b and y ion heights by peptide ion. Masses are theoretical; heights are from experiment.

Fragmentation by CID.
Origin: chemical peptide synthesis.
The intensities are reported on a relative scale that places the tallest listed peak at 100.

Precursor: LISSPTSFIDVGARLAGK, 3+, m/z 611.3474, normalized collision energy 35
204.134 0.1% "y2"
227.175 9.8% "b2"
275.171 0.1% "y3"
308.200 0.1% "y6(2+)"
314.207 1.1% "b3"
386.245 1.8% "y8(2+)"
388.255 0.1% "y4"
401.239 0.6% "b4"
498.292 1.2% "b5"
500.301 0.2% "y10(2+)"
544.357 0.9% "y5"
573.835 1.3% "y11(2+)"
599.340 9.7% "b6"
615.394 0.1% "y6"
617.351 0.3% "y12(2+)"
667.875 1.2% "y13(2+)"
672.415 0.5% "y7"
686.372 0.2% "b7"
716.401 8.2% "y14(2+)"
759.917 8.5% "y15(2+)"
771.484 0.9% "y8"
779.435 0.4% "b15(2+)"
803.433 100.0% "y16(2+)"
833.440 0.2% "b8"
843.465 1.1% "b17(2+)"
859.975 3.8% "y17(2+)"
886.510 0.1% "y9"
946.524 0.2% "b9"
999.595 0.1% "y10"
1061.551 0.1% "b10"
1160.620 0.1% "b11"
1431.795 0.1% "y14"

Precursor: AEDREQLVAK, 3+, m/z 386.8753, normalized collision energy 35
147.113 7.0% "y1"
159.113 0.8% "y3(2+)"
201.087 100.0% "b2"
215.655 4.5% "y4(2+)"
218.150 13.6% "y2"
236.611 4.2% "b4(2+)"
279.684 1.8% "y5(2+)"
301.132 8.6% "b5(2+)"
316.114 5.2% "b3"
317.218 53.3% "y3"
344.205 0.3% "y6(2+)"
365.162 26.3% "b6(2+)"
421.704 16.6% "b7(2+)"
422.256 49.3% "y7(2+)"
430.302 50.0% "y4"
471.238 54.8% "b8(2+)"
472.215 31.0% "b4"
506.757 4.7% "b9(2+)"
544.291 86.6% "y9(2+)"
558.361 5.9% "y5"
601.258 4.8% "b5"
687.404 2.3% "y6"
729.316 9.6% "b6"
842.400 3.5% "b7"
843.505 1.6% "y7"
941.469 0.4% "b8"

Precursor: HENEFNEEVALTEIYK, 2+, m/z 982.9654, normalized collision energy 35
310.176 10.3% "y2"
381.152 2.7% "b3"
423.260 11.1% "y3"
510.194 21.4% "b4"
515.199 4.5% "b8(2+)"
552.303 16.0% "y4"
564.733 11.3% "b9(2+)"
600.252 18.3% "b10(2+)"
653.350 45.1% "y5"
657.263 24.9% "b5"
707.318 6.1% "b12(2+)"
728.372 1.7% "y12(2+)"
766.435 35.8% "y6"
771.306 20.1% "b6"
828.381 4.8% "b14(2+)"
837.472 70.7% "y7"
849.915 1.5% "y14(2+)"
900.348 30.8% "b7"
909.913 2.3% "b15(2+)"
914.436 2.6% "y15(2+)"
936.540 36.6% "y8"
1029.391 35.3% "b8"
1065.583 38.8% "y9"
1128.459 70.8% "b9"
1194.625 30.4% "y10"
1199.496 56.2% "b10"
1308.668 59.7% "y11"
1312.580 56.6% "b11"
1413.628 19.1% "b12"
1455.737 56.9% "y12"
1542.671 28.0% "b13"
1584.779 30.6% "y13"
1655.755 42.3% "b14"
1698.822 100.0% "y14"
1818.818 12.4% "b15"
1827.865 14.3% "y15"

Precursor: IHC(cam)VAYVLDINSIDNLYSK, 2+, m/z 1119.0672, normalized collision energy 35
397.208 12.3% "y3"
411.181 11.4% "b3"
510.249 14.8% "b4"
510.292 14.8% "y4"
527.264 0.6% "y9(2+)"
536.268 1.1% "b9(2+)"
581.286 21.9% "b5"
624.335 23.1% "y5"
641.320 1.0% "y11(2+)"
649.832 0.4% "b11(2+)"
693.348 0.9% "b12(2+)"
739.362 25.1% "y6"
744.350 43.7% "b6"
747.396 0.8% "y13(2+)"
807.403 0.2% "b14(2+)"
828.928 0.7% "y14(2+)"
843.418 78.0% "b7"
852.446 9.9% "y7"
864.425 2.1% "b15(2+)"
864.446 2.1% "y15(2+)"
913.980 0.5% "y16(2+)"
939.478 25.3% "y8"
956.502 56.7% "b8"
993.996 2.3% "y17(2+)"
1053.521 64.5% "y9"
1071.529 40.9% "b9"
1166.605 49.0% "y10"
1184.613 41.4% "b10"
1281.632 86.5% "y11"
1298.656 18.8% "b11"
1385.688 4.9% "b12"
1394.716 100.0% "y12"
1493.785 52.4% "y13"
1498.772 10.7% "b13"
1613.799 12.3% "b14"
1656.848 32.3% "y14"
1727.842 31.8% "b15"
1727.885 31.8% "y15"
1826.953 11.0% "y16"
1840.926 9.7% "b16"
1986.984 16.2% "y17"